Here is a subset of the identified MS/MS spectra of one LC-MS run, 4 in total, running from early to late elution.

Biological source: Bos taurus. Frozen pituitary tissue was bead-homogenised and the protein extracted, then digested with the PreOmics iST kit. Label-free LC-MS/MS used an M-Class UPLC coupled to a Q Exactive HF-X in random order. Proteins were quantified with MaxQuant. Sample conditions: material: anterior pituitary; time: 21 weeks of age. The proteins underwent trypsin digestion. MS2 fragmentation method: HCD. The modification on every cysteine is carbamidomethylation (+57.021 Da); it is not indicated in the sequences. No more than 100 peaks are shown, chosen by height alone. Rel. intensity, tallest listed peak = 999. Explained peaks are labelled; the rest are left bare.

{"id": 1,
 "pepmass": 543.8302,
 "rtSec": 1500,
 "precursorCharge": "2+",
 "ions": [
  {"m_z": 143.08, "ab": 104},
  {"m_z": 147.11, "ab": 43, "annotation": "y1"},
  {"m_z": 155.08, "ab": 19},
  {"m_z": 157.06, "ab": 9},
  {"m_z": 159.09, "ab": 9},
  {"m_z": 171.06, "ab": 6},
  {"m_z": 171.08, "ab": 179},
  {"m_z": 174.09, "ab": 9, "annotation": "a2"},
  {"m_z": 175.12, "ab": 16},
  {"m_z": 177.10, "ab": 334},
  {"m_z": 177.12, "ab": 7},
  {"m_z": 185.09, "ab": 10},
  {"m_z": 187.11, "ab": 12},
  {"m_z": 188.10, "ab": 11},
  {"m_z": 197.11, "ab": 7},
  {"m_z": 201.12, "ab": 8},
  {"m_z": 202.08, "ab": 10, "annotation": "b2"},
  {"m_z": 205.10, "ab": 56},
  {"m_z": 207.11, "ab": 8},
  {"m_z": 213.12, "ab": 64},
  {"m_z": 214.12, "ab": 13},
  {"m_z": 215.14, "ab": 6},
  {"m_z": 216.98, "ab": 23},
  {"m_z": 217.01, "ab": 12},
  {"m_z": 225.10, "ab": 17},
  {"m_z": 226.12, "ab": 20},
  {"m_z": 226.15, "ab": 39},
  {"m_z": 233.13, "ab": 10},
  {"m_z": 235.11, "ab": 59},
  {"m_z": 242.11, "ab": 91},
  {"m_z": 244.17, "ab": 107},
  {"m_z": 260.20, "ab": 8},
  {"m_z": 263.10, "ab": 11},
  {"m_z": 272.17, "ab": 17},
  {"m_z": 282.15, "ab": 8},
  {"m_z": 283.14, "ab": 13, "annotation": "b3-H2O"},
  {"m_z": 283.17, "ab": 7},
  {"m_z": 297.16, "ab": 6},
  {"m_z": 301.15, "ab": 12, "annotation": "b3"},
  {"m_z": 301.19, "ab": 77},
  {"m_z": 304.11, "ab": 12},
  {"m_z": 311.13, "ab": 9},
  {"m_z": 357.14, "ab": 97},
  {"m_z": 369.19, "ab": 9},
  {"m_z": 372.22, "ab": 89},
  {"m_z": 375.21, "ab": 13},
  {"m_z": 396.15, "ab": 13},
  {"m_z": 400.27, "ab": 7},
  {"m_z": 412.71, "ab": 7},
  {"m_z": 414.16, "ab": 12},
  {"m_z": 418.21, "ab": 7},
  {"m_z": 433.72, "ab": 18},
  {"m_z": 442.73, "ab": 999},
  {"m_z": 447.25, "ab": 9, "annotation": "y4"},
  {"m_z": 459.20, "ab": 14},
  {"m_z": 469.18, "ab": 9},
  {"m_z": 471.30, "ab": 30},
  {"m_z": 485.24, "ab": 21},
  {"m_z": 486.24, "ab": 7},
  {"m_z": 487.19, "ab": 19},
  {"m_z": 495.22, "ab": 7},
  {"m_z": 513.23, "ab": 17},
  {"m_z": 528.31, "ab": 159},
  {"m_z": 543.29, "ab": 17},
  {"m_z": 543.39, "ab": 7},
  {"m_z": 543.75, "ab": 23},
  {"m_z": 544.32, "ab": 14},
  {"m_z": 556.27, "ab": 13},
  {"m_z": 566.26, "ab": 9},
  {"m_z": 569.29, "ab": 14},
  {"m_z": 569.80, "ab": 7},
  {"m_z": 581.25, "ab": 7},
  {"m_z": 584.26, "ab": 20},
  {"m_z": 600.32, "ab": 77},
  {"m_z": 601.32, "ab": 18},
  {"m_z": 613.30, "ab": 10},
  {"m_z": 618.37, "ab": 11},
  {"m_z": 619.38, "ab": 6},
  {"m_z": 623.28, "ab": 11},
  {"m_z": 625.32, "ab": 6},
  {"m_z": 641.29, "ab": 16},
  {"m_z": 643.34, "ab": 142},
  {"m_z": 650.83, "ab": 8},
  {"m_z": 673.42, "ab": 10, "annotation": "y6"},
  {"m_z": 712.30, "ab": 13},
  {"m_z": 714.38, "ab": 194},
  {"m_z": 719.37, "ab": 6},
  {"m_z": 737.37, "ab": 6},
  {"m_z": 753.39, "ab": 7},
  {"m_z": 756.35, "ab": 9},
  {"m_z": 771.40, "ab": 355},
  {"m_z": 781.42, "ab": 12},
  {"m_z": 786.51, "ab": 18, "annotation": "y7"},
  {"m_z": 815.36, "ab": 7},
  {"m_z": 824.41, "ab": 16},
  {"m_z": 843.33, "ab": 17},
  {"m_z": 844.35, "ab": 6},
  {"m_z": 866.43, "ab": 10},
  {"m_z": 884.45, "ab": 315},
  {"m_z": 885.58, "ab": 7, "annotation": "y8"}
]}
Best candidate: NSVLLIKGDK
Assignment confidence: 90%
Could also be: none
Chemical formula: C48H87N13O15
Calculated mass: 1085.6445 Da
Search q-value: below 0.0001
Residues whose order the peaks leave open: N1-S2, K7-D9

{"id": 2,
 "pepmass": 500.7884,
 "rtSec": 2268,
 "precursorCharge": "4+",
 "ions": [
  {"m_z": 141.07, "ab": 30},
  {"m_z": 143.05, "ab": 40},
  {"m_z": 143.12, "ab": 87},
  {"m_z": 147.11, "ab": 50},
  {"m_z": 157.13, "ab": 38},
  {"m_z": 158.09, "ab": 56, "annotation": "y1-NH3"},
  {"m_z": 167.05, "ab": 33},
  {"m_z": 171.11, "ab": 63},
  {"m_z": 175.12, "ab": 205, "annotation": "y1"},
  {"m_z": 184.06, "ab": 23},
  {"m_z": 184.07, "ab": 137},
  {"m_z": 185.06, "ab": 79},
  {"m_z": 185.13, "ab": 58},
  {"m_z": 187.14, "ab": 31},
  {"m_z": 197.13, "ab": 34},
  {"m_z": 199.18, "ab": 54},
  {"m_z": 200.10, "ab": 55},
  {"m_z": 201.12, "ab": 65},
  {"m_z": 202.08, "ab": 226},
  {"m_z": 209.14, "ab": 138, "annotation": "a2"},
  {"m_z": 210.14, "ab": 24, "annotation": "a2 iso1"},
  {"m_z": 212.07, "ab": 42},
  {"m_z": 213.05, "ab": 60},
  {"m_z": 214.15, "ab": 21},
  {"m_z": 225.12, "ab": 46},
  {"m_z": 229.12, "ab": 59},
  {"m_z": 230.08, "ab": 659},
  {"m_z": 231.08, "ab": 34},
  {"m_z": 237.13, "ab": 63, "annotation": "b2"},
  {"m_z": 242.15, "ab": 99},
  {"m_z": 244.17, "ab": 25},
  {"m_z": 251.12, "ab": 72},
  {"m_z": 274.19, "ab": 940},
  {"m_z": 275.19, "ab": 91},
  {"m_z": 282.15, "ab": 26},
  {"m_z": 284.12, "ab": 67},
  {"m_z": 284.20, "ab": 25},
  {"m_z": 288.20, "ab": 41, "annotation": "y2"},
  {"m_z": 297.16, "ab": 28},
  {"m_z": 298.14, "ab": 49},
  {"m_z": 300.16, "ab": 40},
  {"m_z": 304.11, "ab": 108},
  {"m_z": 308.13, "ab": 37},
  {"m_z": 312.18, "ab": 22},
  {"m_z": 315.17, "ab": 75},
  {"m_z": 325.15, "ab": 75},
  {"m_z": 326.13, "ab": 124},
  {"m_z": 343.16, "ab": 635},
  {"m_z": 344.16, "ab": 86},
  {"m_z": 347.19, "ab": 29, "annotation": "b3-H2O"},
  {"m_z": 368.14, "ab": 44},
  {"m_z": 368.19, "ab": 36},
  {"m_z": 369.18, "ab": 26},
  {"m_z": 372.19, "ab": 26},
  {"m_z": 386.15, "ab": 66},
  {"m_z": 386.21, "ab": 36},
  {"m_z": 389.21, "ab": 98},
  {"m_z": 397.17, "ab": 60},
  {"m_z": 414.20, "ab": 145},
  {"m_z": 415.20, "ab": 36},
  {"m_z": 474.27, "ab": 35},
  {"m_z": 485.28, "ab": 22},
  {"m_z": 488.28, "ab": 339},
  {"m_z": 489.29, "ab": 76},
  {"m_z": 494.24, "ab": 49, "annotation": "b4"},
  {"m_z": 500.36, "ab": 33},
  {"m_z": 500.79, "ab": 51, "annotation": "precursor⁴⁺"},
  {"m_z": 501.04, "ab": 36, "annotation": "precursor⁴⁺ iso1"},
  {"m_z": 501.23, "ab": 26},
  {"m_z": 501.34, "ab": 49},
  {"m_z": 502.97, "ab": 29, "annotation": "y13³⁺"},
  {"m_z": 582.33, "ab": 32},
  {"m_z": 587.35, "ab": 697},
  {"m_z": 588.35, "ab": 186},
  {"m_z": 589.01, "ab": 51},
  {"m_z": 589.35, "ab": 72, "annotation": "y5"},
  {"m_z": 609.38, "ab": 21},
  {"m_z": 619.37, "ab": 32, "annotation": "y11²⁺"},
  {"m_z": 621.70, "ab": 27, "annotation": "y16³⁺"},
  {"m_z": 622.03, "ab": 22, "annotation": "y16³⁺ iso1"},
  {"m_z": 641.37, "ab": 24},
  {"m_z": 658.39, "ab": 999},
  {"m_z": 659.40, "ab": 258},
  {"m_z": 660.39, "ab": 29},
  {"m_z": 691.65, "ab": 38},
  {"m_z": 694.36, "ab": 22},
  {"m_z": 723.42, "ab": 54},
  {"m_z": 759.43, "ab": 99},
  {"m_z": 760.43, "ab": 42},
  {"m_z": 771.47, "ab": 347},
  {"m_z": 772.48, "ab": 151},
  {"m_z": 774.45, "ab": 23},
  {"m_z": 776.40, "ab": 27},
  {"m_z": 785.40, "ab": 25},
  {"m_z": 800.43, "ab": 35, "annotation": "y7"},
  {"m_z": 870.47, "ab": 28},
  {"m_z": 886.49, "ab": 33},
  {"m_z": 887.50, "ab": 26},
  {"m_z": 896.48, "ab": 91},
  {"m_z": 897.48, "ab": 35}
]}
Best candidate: HVQELRPIARPNPGFLR
Assignment confidence: 90%
Could also be: none
Chemical formula: C90H146N30O22
Calculated mass: 1999.1228 Da
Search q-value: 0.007
Residues whose order the peaks leave open: Q3-E4, L5-R6, P7-R10, P11-N12, P13-F15
Further peaks fit a co-eluting peptide: NDLAVVDVR, charge 2, m/z 500.77; its peaks: 230.08 b2 | 274.19 y2 | 343.16 b3 | 389.21 y3 | 414.20 b4 | 488.28 y4 | 587.35 y5 | 658.39 y6 | 771.47 y7

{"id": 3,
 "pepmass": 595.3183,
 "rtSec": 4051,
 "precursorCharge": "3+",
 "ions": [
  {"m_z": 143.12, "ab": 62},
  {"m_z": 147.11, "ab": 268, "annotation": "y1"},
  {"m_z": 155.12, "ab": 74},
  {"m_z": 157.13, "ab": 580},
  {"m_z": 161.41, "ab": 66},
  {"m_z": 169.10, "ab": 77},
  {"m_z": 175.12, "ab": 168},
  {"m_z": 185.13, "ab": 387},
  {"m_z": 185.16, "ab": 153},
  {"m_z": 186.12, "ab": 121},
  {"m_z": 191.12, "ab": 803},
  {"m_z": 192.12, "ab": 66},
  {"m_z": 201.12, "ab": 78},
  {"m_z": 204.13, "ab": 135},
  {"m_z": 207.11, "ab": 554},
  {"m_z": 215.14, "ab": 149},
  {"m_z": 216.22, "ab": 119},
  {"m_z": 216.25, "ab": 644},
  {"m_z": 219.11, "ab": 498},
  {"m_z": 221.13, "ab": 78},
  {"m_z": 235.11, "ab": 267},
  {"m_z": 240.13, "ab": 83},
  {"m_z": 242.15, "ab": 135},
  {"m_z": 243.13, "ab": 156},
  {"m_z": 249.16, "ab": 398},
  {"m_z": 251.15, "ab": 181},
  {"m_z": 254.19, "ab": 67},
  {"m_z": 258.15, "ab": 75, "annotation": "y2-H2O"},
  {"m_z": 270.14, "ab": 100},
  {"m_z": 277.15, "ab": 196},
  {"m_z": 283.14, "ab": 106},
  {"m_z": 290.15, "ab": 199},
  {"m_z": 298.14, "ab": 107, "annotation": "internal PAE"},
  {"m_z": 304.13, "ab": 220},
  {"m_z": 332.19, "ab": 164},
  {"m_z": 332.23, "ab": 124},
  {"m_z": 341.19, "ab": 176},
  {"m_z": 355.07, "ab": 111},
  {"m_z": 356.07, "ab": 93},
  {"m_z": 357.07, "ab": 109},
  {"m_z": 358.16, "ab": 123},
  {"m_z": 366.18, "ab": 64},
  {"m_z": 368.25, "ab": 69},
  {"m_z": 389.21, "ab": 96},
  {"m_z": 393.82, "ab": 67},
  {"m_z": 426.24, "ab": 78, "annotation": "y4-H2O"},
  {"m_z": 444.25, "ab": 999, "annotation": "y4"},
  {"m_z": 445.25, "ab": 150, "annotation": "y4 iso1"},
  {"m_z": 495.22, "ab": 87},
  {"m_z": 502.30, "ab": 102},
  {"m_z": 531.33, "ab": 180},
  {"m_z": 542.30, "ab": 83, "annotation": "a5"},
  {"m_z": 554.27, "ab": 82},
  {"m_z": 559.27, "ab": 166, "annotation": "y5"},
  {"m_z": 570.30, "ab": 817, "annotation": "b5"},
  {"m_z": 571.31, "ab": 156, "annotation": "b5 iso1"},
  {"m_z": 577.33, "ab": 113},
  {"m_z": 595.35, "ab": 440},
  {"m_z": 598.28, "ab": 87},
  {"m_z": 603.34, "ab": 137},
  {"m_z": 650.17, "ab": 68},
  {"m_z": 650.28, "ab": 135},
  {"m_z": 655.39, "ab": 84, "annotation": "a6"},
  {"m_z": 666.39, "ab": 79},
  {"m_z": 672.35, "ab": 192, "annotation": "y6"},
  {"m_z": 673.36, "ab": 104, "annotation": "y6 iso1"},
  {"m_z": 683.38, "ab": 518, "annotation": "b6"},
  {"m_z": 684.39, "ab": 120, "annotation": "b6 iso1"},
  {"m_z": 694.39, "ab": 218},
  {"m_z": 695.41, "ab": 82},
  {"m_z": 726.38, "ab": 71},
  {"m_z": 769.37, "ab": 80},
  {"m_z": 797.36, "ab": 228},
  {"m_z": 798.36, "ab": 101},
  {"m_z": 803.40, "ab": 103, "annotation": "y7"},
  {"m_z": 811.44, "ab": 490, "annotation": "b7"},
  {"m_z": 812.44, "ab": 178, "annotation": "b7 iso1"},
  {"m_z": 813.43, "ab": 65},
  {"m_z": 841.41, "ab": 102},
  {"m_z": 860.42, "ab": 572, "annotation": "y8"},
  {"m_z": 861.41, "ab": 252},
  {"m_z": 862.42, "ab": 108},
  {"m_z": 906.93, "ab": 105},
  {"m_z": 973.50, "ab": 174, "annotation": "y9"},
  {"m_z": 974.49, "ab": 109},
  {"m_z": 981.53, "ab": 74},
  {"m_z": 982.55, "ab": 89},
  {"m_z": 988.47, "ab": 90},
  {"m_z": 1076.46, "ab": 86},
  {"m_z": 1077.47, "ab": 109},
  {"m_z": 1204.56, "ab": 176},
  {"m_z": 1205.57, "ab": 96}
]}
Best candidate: NRDLAIQLGMLDPAEK
Assignment confidence: 99%
Could also be: none
Chemical formula: C76H130N22O25S
Calculated mass: 1782.9298 Da
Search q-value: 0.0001
Residues whose order the peaks leave open: N1-A5, P13-E15

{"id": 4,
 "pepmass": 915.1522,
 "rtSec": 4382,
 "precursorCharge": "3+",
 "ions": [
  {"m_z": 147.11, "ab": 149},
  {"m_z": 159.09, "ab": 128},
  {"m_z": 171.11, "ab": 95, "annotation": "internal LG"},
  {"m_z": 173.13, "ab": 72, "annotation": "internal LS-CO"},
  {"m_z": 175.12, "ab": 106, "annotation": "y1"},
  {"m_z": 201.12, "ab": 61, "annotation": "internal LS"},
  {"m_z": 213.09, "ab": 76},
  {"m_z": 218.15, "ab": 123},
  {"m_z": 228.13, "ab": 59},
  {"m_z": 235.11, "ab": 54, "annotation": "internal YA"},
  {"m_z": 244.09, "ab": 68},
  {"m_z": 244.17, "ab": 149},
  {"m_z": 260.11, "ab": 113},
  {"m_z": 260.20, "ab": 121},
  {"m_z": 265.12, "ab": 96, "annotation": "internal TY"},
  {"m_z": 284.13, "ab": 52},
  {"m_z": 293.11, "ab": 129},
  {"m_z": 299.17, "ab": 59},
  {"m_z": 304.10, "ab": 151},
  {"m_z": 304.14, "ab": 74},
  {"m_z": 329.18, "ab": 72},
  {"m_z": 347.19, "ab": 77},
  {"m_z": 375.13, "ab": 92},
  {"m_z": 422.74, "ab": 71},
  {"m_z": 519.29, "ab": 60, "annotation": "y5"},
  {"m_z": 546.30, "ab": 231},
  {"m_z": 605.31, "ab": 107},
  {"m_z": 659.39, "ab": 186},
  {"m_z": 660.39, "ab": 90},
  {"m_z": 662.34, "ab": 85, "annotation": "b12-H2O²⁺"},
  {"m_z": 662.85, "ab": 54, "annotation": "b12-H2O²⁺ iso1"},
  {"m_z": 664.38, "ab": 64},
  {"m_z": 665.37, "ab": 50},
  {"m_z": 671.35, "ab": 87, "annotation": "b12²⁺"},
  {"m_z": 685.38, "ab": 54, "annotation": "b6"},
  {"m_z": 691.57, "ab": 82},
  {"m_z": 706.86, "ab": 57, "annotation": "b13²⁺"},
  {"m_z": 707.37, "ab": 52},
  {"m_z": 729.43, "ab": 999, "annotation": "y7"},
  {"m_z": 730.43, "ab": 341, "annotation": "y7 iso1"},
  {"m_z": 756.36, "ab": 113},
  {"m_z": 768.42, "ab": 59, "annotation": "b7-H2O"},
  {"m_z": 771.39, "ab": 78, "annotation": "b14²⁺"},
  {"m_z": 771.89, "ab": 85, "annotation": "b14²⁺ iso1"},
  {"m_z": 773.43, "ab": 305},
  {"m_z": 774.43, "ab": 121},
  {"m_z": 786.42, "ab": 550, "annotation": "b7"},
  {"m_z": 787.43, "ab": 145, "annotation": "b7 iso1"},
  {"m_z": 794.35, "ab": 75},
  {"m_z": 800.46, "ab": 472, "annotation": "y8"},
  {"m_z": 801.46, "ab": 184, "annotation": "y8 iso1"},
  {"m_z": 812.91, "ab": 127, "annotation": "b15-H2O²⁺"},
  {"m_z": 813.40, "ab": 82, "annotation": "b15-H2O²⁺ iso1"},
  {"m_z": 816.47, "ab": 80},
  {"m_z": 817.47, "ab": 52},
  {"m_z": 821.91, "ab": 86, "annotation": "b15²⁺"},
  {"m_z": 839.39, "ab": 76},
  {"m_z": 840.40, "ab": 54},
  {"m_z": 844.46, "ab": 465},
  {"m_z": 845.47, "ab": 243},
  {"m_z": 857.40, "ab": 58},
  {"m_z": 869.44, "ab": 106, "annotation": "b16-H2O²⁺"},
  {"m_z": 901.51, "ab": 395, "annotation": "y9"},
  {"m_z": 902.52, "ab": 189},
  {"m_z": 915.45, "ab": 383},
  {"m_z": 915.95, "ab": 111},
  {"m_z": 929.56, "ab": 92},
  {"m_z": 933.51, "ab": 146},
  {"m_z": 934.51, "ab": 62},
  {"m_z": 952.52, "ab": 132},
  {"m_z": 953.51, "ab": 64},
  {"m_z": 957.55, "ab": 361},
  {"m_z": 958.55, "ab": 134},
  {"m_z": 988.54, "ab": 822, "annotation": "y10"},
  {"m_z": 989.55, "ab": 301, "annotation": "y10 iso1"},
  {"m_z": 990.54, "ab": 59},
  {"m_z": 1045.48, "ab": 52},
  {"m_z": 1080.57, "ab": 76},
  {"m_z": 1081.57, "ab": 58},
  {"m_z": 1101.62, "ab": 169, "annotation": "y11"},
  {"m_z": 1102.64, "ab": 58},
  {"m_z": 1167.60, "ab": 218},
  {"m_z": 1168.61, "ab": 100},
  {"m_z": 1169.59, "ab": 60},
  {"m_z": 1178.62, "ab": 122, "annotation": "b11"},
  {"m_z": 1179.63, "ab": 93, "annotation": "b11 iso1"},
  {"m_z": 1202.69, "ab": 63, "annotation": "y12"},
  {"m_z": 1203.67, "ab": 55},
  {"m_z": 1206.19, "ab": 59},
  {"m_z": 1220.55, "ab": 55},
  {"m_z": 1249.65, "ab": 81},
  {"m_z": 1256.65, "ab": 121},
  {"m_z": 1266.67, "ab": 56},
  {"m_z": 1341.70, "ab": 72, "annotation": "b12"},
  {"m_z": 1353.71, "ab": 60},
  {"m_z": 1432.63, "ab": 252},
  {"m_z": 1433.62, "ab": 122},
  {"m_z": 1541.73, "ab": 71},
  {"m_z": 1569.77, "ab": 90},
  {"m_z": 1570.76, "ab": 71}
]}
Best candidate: RPLGNFTPPPTYAETLSTAPLTSGVR
Assignment confidence: 99%
Could also be: none
Chemical formula: C123H195N33O38
Calculated mass: 2742.4341 Da
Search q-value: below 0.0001
Residues whose order the peaks leave open: R1-F6, P8-T11, P20-L21, T22-V25